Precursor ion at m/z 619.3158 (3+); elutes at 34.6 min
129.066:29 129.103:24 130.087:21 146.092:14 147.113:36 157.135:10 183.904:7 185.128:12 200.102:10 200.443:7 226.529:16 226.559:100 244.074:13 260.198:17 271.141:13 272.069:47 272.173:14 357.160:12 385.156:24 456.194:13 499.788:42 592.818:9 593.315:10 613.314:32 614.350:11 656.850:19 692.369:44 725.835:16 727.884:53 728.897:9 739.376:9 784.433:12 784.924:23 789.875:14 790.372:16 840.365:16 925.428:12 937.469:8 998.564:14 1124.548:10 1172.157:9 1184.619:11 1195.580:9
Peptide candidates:
1. QC[+57.0215]LAAQADVREPEQLK, 99%
Modified residues: carbamidomethylation on C2 | Formula: C77H130N24O27S | Mass error: -0.1 ppm | Intensity explained: 65% | Backbone bonds with an ion: 9 of 15 | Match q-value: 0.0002 | Protein match: 2,4-dienoyl-CoA reductase [(3E)-enoyl-CoA-producing] (FOMPIDRAFT_161638, S8DT14) | Residues: 75-90 | Residues whose order the peaks leave open: Q1-C2, A7-D8, V9-E11, P12-Q14
Marked peaks: 147.113 is y1, 260.198 is y2, 614.350 is y5, 998.564 is y8, 499.788 is y8(2+), 1184.619 is y10, 592.818 is y10(2+), 656.850 is y11(2+), 692.369 is y12(2+), 727.884 is y13(2+), 784.433 is y14(2+), 129.103 is y1-H2O, 130.087 is y1-NH3, 272.069 is b2-NH3, 385.156 is b3-NH3, 456.194 is b4-NH3, 840.365 is b8-H2O, 725.835 is b13-H2O(2+), 789.875 is b14-H2O(2+), 790.372 is b14-NH3(2+), 613.314 is prec-H2O(3+), 157.135 is int. LA-CO, 185.128 is int. LA, 200.102 is int. AQ, 271.141 is int. AAQ, 593.315 is y10(2+) M+1

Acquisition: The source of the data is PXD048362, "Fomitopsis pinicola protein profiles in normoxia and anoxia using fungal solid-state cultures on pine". Material from Fomitopsis pinicola was analysed. enzyme=trypsin. Acquisition was done on Orbitrap Exploris 480.